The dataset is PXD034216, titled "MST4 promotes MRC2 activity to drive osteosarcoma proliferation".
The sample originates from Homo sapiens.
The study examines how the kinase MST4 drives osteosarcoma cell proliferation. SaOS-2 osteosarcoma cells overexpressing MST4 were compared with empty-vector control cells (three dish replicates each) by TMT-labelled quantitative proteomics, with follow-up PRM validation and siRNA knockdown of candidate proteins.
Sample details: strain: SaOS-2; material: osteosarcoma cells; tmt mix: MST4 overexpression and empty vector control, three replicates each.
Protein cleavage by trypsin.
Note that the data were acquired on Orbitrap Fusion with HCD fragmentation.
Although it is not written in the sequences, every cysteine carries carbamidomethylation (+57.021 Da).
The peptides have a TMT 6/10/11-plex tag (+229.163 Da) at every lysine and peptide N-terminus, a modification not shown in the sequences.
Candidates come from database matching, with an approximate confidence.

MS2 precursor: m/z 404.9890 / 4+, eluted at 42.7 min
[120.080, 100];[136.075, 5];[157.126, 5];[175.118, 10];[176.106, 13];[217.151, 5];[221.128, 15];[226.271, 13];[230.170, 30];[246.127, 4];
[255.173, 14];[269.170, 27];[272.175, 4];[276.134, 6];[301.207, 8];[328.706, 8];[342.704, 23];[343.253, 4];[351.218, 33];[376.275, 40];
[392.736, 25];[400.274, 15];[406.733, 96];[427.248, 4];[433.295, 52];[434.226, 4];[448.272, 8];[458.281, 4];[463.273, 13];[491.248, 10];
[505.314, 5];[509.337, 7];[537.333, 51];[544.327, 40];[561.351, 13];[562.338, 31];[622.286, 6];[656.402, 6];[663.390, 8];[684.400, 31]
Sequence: IGHFQLMQGK
Posterior probability: 99%
Modified residues: only the fixed ones | Elemental formula: C68[13C]8H123N17[15N]2O17S | Error: -0.3 ppm | Intensity explained: 70% | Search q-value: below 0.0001 | Taxon: Homo sapiens | Measured neutral mass: 1615.927 Da
Fragment ions: 120.080: imm F | 217.151: y(2)++ | 230.170: tag ion | 269.170: b(3)++ | 276.134: int(FQ) | 342.704: b(4)++ | 343.253: b(1) | 376.275: y(1) | 400.274: b(2) | 406.733: b(5)++ | 433.295: y(2) | 463.273: b(6)++ | 509.337: a(3) | 537.333: b(3) | 544.327: y(3)-NH3 | 561.351: y(3) | 656.402: a(4) | 684.400: b(4)